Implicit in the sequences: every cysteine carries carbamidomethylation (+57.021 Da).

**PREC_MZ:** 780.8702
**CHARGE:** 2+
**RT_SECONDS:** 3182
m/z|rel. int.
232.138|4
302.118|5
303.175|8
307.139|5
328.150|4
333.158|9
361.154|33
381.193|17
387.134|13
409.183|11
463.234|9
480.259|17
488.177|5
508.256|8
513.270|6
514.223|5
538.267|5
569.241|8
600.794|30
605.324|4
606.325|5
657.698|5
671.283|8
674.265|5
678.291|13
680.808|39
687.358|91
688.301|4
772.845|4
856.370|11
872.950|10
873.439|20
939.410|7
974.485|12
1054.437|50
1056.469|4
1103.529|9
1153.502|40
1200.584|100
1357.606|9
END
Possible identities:
1. SLCPETWPTWAGR (prob. 0.99)
PTMs: only the fixed ones | Elemental formula: C70H101N19O20S | Calculated monoisotopic mass: 1559.7191 Da | Precursor mass error: +4.3 ppm | Intensity explained: 61% | Bonds covered: 8 of 12 | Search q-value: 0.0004 | Protein's organism: Homo sapiens | Measured neutral mass: 1559.726 Da | Stretches of unproven order: S1-L2, P8-W10, G12-R13
Peak labels: {"y2": 232.138, "y3": 303.175, "y6": 687.358, "y7": 873.439, "y8": 974.485, "y9": 1103.529, "y10": 1200.584, "y10^2": 600.794, "y11^2": 680.808, "b3": 361.154, "b6": 688.301, "b5-H2O": 569.241, "b7-H2O": 856.370, "a3": 333.158, "internal-PET": 328.150, "internal-CPE": 387.134}

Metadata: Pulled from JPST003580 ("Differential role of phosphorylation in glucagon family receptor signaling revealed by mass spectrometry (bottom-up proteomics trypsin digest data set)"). The sample was prepared from Homo sapiens. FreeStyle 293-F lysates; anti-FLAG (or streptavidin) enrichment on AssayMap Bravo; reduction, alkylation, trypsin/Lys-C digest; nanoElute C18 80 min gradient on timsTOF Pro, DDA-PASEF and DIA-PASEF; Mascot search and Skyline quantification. Conditions of this sample: strain: FreeStyle 293-F; material: cells; treatment: glucagon (1-29); dose: 1 µM; time: 10 min. Enzyme: trypsin.